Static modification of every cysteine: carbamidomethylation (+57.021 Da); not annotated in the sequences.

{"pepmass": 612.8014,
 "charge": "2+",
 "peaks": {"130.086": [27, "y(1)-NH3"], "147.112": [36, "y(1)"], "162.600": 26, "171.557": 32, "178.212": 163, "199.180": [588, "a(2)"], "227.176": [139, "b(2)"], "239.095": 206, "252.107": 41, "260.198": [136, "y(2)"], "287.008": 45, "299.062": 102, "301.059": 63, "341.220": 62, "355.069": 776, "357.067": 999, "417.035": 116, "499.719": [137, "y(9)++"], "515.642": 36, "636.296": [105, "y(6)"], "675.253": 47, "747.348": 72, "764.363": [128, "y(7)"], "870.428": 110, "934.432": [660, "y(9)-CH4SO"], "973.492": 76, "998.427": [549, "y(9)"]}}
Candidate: LISM[+15.9949]QM[+15.9949]GGDLK (0.99)
Elemental formula: C50H89N13O18S2; Theoretical neutral mass: 1223.5890 Da; Error: -0.6 ppm; Matched intensity: 46%; Bonds covered: 5 of 10; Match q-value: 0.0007; Neutral mass: 1223.588 Da

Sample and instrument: Species listed for the study: Spodoptera frugiperda and Trichoplusia ni. Sample details: strain: High Five; material: cells; extract: tryptic peptides, high pH reversed-phase prefractionated; method: MaxQuant Andromeda peak list, HCD FTMS. The proteins were cleaved with trypsin. Processing: isotope clusters collapsed and converted to charge 1; other peaks left as measured.